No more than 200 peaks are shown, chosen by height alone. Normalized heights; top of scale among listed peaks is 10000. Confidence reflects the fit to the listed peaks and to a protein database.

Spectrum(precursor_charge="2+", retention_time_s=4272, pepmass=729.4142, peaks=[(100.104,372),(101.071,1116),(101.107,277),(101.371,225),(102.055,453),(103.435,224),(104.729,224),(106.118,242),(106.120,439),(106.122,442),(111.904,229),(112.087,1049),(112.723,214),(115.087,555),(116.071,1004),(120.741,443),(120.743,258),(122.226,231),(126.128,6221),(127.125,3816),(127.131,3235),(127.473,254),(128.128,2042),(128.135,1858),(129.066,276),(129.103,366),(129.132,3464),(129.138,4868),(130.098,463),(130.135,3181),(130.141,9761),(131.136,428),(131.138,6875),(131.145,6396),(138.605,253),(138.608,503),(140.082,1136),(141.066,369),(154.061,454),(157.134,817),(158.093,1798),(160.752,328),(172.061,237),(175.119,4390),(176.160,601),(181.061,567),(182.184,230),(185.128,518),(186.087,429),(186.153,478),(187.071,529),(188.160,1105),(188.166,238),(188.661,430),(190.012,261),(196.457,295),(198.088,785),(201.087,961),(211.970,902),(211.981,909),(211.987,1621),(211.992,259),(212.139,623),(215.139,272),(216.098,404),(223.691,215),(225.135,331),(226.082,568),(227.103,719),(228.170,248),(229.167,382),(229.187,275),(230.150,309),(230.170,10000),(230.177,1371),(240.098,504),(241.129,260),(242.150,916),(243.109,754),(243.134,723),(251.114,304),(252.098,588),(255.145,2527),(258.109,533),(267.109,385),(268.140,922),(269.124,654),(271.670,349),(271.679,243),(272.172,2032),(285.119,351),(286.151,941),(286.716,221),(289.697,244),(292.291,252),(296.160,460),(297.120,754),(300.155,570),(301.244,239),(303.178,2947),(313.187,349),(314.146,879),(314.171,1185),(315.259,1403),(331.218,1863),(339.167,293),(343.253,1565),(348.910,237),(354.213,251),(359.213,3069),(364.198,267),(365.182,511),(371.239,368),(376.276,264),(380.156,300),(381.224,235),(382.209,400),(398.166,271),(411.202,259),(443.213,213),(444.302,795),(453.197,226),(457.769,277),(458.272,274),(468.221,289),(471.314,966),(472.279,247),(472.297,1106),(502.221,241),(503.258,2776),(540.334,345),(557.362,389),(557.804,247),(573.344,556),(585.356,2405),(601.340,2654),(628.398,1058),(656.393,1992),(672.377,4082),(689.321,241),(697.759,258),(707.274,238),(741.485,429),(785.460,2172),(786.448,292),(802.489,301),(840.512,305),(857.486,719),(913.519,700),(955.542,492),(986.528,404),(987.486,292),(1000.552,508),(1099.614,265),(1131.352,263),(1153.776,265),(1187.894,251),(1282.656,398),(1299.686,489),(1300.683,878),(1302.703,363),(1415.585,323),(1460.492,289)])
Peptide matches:
#1 (+229.16)-EIEALQSSVPR	99%
Formula: C60[13C]4H109N16[15N]O21 | Precursor mass error: +3.4 ppm | Intensity explained: 60% | Backbone bonds with an ion: 10 of 10 | Source protein: Su(Var)2-HP2, isoform A (Su(var)2-HP2, A1Z9S6) | Taxon: Drosophila melanogaster | Stretches of unproven order: none
Fragment ions:
101.071 immonium Q
102.055 immonium E
112.087 immonium R-NH3
126.128 reporter ion
127.125 reporter ion
127.131 reporter ion
128.128 reporter ion
128.135 reporter ion
129.132 reporter ion
129.138 reporter ion
130.135 reporter ion
130.141 reporter ion
131.136 reporter ion
131.138 reporter ion
131.145 reporter ion
158.093 y1-NH3+
175.119 y1+
230.170 tag ion
255.145 y2-NH3+
272.172 y2+
296.160 int. IEA-H2O
313.187 int. ALQ
314.171 int. IEA
331.218 a1+
354.213 y3-NH3+
359.213 b1+
371.239 y3+
444.302 a2+
472.297 b2+
573.344 a3+
601.340 b3+
672.377 b4+
785.460 b5+
786.448 y7+
857.486 y8+
913.519 b6+
986.528 y9+
1000.552 b7+
1099.614 y10+

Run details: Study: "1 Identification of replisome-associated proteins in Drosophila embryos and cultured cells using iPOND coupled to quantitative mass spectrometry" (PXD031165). Species sampled: Drosophila melanogaster. Experimental condition: material: whole embryos; time: 3-5 h after egg laying (post-MZT); extract: iPOND streptavidin pull-down of EdU-labelled nascent chromatin; multiplexed conditions: EdU pulse and thymidine chase replicates. The enzyme used for digestion was trypsin. Fragmentation was carried out by HCD.